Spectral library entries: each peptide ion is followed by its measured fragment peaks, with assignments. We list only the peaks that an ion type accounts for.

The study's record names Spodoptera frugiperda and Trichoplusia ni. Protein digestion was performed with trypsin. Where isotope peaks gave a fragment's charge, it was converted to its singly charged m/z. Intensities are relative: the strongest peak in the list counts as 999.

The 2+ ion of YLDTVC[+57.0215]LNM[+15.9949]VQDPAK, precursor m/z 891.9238
129.102 | 77 y1-H2O; 130.086 | 63 y1-NH3; 133.043 | 69 imm C(cam); 136.076 | 999 imm Y;
147.113 | 159 y1; 169.097 | 49 int(PA); 189.087 | 38 int(DT-CO); 199.071 | 50 int(DT-H2O);
201.123 | 47 y2-NH3; 217.082 | 194 int(DT); 218.150 | 79 y2; 229.118 | 40 int(LD);
246.127 | 56 int(C[+57.0215]L-CO); 249.160 | 785 a2; 260.106 | 41 int(VC[+57.0215]); 274.122 | 62 int(C[+57.0215]L);
277.155 | 376 b2; 298.140 | 178 int(DTV-H2O); 312.155 | 124 int(LDT-H2O); 315.203 | 668 y3;
316.150 | 66 int(DTV); 330.165 | 83 int(LDT); 361.154 | 63 int(TVC[+57.0215]); 388.163 | 76 int(C[+57.0215]LN);
392.181 | 227 b3; 430.231 | 166 y4; 475.219 | 172 b4-H2O; 493.229 | 116 b4;
535.198 | 65 int(C[+57.0215]LNM[+15.9949]); 541.262 | 90 y5-NH3; 558.288 | 145 y5; 574.287 | 39 b5-H2O;
657.358 | 106 y6; 740.394 | 67 y7-CH4SO; 804.392 | 48 y7; 854.436 | 152 y8-CH4SO;
918.433 | 142 y8; 967.519 | 112 y9-CH4SO; 1031.519 | 80 y9; 1127.550 | 329 y10-CH4SO;
1174.526 | 45 y10-NH3; 1191.548 | 221 y10; 1226.619 | 78 y11-CH4SO; 1290.619 | 46 y11;
1327.665 | 41 y12-CH4SO; 1442.694 | 76 y13-CH4SO; 1506.693 | 35 y13
P(correct): 0.99

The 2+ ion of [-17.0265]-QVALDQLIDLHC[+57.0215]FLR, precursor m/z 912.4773
110.072 | 143 imm H; 120.081 | 260 imm F; 157.134 | 72 int(AL-CO); 175.119 | 476 y1;
185.129 | 142 int(AL); 201.122 | 52 int(LD-CO); 229.118 | 236 int(LD); 242.151 | 51 int(QL);
244.093 | 199 int(DQ); 282.145 | 202 b3; 288.204 | 53 y2; 300.155 | 458 int(ALD);
357.176 | 356 int(LDQ); 367.234 | 285 a4; 395.230 | 463 b4; 428.216 | 43 int(ALDQ);
435.271 | 145 y3; 510.258 | 374 b5; 595.301 | 291 y4; 638.311 | 82 b6;
648.847 | 50 y10-H2O 2+; 732.362 | 377 y5; 751.397 | 140 b7; 845.445 | 741 y6;
960.474 | 999 y7; 1073.557 | 852 y8; 1186.639 | 423 y9; 1297.670 | 201 y10-NH3;
1314.693 | 130 y10; 1429.726 | 323 y11
P(correct): 0.99

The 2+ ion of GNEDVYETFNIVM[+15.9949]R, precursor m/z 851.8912
120.081 | 553 imm F; 136.076 | 273 imm Y; 155.045 | 144 b2-NH3; 172.072 | 401 b2;
175.119 | 302 y1; 284.088 | 208 b3-NH3; 301.115 | 133 b3; 322.155 | 81 y2;
357.223 | 109 y3-CH4SO; 359.120 | 66 int(NED); 399.114 | 191 b4-NH3; 416.141 | 187 b4;
421.223 | 136 y3; 515.209 | 87 b5; 584.352 | 127 y5-CH4SO; 648.352 | 86 y5;
731.421 | 185 y6-CH4SO; 795.419 | 98 y6; 832.469 | 382 y7-CH4SO; 896.464 | 160 y7;
961.510 | 462 y8-CH4SO; 1025.511 | 174 y8; 1124.573 | 999 y9-CH4SO; 1188.572 | 256 y9;
1223.646 | 152 y10-CH4SO; 1338.676 | 126 y11-CH4SO
P(correct): 0.99

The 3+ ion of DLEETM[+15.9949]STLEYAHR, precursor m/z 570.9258
110.072 | 91 imm H; 136.076 | 117 imm Y; 158.092 | 24 y1-NH3; 175.119 | 224 y1;
197.129 | 33 int(TL-H2O); 201.123 | 999 a2; 213.087 | 35 int(ET-H2O); 215.139 | 37 int(TL);
229.118 | 129 b2; 231.098 | 47 int(ET); 241.082 | 44 int(EE-H2O); 243.133 | 22 int(LE);
249.090 | 33 int(TM[+15.9949]); 259.093 | 32 int(EE); 312.179 | 108 y2; 383.215 | 113 y3;
546.278 | 207 y4; 657.309 | 36 y5-H2O; 675.321 | 193 y5; 788.405 | 158 y6;
889.453 | 110 y7; 958.473 | 37 y8-H2O; 976.485 | 188 y8; 1059.524 | 33 y9-CH4SO;
1160.566 | 31 y10-CH4SO
P(correct): 0.99

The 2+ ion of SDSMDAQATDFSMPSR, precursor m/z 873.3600
120.081 | 287 imm F; 158.092 | 171 y1-NH3; 175.119 | 999 y1; 203.066 | 349 b2;
262.151 | 616 y2; 272.087 | 288 b3-H2O; 290.098 | 463 b3; 334.106 | 218 int(DSM);
342.173 | 189 y3-NH3; 359.203 | 758 y3; 577.278 | 282 y5; 724.343 | 781 y6;
839.372 | 299 y7; 940.417 | 532 y8; 1011.453 | 848 y9; 1122.492 | 238 y10-NH3;
1139.510 | 450 y10; 1210.554 | 242 y11; 1325.577 | 360 y12
P(correct): 0.99